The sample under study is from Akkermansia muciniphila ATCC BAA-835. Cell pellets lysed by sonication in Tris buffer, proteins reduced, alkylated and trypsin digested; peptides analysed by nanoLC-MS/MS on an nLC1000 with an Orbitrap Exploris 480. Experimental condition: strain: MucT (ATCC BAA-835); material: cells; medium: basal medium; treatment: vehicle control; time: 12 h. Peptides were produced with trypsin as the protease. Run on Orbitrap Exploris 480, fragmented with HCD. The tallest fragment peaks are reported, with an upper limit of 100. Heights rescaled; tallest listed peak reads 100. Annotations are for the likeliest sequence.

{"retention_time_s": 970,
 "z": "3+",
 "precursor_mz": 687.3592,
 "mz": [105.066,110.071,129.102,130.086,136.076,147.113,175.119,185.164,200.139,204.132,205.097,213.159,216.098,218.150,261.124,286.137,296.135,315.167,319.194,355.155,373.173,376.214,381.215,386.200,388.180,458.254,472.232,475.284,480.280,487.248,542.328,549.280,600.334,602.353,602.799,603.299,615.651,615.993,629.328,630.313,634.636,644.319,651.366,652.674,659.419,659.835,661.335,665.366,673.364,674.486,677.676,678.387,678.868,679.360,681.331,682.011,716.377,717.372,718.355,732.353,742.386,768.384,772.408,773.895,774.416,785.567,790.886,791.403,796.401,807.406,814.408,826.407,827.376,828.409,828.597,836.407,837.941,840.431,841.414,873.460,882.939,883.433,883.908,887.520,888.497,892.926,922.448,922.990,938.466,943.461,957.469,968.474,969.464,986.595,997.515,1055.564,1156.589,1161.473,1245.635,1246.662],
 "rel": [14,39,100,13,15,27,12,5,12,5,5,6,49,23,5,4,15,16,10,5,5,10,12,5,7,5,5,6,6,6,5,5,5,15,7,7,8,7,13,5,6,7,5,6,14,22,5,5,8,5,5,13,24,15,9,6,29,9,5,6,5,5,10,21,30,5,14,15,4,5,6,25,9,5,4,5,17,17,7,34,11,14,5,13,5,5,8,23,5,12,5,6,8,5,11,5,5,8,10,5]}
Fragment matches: 147.113 [y1] | 218.150 [y2] | 381.215 [y3] | 480.280 [y4] | 968.474 [y8] | 659.835 [y11++] | 716.377 [y12++] | 773.895 [y13++] | 837.941 [y14++] | 873.460 [y15++] | 922.990 [y16++] | 216.098 [b2] | 315.167 [b3] | 386.200 [b4] | 629.328 [b6] | 790.886 [b14++] | 840.431 [b15++] | 957.469 [b17++] | 129.102 [y1-H2O] | 130.086 [y1-NH3] | 200.139 [y2-H2O] | 602.799 [y10-NH3++] | 717.372 [b13-H2O++] | 136.076 [immonium Y] | 603.299 [y10-NH3++ iso1]
Proposed peptide: SQVAKDLPPRTEEEVYAK
Chance of being right: 99%
Monoisotopic mass: 2059.0586 Da
Mass error: -1.4 ppm
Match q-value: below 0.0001
Protein match: Non-specific serine/threonine protein kinase (Amuc_1769, B2UMN1)
Residues: 919-936
Observed mass: 2059.056 Da